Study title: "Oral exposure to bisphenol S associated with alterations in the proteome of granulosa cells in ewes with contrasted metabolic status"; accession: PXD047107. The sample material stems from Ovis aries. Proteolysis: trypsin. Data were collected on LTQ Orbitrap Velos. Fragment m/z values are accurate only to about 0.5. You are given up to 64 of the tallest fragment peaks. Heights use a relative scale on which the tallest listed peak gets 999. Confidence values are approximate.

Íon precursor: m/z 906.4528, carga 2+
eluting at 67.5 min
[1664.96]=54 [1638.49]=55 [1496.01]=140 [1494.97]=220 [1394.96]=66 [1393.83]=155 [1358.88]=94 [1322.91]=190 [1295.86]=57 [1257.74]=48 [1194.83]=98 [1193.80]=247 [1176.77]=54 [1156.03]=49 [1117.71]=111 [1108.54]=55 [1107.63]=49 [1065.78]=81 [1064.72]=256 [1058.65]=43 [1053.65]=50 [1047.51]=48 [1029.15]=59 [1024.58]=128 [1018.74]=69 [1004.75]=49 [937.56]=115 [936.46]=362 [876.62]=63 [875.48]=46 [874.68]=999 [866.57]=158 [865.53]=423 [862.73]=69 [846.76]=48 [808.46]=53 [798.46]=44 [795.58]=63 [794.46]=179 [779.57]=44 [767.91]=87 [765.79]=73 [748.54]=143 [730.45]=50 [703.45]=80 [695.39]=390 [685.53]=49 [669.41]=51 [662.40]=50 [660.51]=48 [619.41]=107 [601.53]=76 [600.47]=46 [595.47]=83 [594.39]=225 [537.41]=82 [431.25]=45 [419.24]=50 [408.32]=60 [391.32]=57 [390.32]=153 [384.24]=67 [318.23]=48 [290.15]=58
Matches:
#1 [+57.0215]-M[+15.9949]LTAEEKAAVTGFWGK [65%]
Precursor neutral mass: 1810.891 Da
Matched peaks:
290.15  a2
318.23  b2
390.32  y3
419.24  b3
537.41  y4
594.39  y5
595.47  y5 iso1
619.41  b5
695.39  y6
730.45  b6-H2O
794.46  y7
795.58  y7 iso1
865.53  y8
866.57  y8 iso1
876.62  b7
936.46  y9
937.56  y9 iso1
1018.74  b9
1064.72  y10
1065.78  y10 iso1
1117.71  b10
1176.77  y11-NH3
1193.80  y11
1194.83  y11 iso1
1257.74  b12-H2O
1322.91  y12
1393.83  y13
1394.96  y13 iso1
1494.97  y14
1496.01  y14 iso1